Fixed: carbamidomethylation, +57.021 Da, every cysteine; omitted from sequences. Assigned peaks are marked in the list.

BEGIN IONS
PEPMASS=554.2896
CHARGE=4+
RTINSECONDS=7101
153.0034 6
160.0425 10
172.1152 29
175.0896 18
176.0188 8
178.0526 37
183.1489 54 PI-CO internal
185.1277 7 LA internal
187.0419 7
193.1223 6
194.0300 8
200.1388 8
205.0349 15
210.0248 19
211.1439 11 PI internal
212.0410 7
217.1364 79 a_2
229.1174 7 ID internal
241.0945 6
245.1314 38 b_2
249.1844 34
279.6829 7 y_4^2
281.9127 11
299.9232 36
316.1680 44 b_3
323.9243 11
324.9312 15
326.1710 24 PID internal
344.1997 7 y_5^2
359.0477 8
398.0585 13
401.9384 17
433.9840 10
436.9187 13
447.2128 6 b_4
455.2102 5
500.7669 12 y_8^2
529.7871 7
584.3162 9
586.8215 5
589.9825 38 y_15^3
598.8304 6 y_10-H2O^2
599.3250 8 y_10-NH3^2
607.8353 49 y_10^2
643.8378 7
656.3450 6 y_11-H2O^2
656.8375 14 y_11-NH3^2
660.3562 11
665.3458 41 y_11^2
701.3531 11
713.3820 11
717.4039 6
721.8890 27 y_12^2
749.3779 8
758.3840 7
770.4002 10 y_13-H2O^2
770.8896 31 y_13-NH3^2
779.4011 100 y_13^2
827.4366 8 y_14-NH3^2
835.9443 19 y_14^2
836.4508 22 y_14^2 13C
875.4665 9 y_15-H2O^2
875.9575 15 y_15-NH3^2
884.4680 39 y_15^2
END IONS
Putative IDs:
- MLAMPIDLDTLSPEERRAR - firm
Mods: none | Molecular formula: C93H160N28O30S2 | Precursor mass error: -0.2 ppm | Intensity explained: 63% | Bond coverage: 11 of 18 | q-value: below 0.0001 | Protein match: Large ribosomal subunit protein mL55 (MRPL55, Q7Z7F7) | Organism: Homo sapiens | Neutral mass: 2213.129 Da | Stretches of unproven order: M1-L2, T10-L11, S12-E14, R16-R19

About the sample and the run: The study covers Homo sapiens and Mus musculus. Protease for the digest: trypsin. The instrument used was Q Exactive.